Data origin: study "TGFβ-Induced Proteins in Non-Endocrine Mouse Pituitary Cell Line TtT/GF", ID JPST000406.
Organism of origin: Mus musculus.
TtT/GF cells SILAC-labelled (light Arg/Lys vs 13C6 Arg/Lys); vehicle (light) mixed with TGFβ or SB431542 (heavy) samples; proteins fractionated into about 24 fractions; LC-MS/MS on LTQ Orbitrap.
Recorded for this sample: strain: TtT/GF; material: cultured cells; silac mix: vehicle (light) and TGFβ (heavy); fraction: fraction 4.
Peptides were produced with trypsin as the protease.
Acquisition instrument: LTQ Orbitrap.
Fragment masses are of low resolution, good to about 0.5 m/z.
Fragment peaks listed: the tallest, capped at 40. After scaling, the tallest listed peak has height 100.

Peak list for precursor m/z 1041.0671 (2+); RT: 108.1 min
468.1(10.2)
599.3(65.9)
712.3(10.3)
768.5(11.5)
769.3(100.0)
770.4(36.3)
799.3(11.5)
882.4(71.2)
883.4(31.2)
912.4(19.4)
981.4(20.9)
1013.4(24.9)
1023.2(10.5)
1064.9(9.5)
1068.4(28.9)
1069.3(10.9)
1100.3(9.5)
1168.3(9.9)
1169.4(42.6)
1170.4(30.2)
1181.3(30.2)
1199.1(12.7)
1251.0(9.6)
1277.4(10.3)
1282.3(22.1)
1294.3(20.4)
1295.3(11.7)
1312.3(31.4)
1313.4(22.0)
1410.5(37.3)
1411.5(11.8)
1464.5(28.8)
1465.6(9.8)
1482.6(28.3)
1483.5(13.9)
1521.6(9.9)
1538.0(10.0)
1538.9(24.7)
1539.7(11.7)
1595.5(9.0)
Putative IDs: {"AQETLQQLTSVLGLMESVK[Label:13C(6)]": 0.99}
Modified residues: a heavy SILAC label on K19; Elemental formula: C83[13C]6H155N23O31S; Calculated mass: 2080.1181 Da; Mass error: +0.7 ppm; Matched intensity: 82%; Bonds covered: 11 of 18; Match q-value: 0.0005; Species: Mus musculus; Precursor neutral mass: 2080.120 Da
Ions assigned: 468.1 y4, 599.3 y5, 712.3 y6, 769.3 y7, 770.4 y7 isotope, 799.3 b7, 882.4 y8, 883.4 y8 isotope, 912.4 b8, 981.4 y9, 1013.4 b9, 1068.4 y10, 1069.3 y10 isotope, 1100.3 b10, 1169.4 y11, 1170.4 y11 isotope, 1181.3 b11-H2O, 1312.3 b12, 1313.4 b12 isotope, 1410.5 y13, 1411.5 y13 isotope, 1464.5 b14-H2O, 1482.6 b14, 1483.5 b14 isotope, 1521.6 y14-NH3, 1538.9 y14